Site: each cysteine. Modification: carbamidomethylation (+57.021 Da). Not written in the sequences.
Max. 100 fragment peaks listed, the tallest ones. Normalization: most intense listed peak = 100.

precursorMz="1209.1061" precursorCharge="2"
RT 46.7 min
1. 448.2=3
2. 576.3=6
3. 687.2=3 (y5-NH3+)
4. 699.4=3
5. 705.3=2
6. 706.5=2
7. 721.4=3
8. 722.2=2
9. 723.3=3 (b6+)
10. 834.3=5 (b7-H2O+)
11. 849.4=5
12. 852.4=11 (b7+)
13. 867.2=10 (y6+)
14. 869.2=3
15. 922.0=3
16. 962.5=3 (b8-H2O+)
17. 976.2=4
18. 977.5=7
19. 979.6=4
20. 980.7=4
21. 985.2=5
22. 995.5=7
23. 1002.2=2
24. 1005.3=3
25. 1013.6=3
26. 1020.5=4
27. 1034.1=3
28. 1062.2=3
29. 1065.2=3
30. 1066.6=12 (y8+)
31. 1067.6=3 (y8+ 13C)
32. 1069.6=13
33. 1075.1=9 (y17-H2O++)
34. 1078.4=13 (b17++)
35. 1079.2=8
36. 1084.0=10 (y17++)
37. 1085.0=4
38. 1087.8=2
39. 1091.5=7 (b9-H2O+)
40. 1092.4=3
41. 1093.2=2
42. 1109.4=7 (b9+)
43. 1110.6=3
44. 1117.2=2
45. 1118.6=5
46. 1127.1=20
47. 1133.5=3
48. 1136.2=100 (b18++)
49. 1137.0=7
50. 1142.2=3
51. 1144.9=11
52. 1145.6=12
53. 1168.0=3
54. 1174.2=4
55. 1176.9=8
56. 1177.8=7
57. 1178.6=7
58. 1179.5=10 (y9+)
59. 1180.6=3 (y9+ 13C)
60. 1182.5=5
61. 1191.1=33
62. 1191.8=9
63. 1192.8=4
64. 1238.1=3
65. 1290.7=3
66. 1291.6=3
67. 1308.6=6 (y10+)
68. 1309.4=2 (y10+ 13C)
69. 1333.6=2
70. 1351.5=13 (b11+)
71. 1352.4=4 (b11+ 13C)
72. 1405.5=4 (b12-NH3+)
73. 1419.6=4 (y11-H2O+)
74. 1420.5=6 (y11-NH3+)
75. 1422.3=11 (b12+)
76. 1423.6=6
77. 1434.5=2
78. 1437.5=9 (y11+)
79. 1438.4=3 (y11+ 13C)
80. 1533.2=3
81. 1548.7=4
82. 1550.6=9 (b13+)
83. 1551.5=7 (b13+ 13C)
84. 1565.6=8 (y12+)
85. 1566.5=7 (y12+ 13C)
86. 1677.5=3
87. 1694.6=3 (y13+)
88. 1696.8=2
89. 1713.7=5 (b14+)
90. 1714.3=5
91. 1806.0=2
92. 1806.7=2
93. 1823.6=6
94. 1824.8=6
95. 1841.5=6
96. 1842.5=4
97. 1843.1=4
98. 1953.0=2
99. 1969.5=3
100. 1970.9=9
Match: LHTLEEEKEELAQYQKWDK (0.99)
PTMs: none
Elemental formula: C108H165N27O36
Calculated mass: 2416.1911 Da
Error: +2.7 ppm
Share of listed intensity explained: 48%
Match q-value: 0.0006
Organism: Homo sapiens
Stretches of unproven order: L1-H2, T3-E6, Q15-W17

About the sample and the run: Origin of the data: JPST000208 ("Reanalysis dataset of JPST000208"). Sample organism: Homo sapiens. Cleavage enzyme: trypsin. Mass spectrometer used: LTQ Orbitrap Velos. Expect fragment mass errors of up to 0.5 m/z.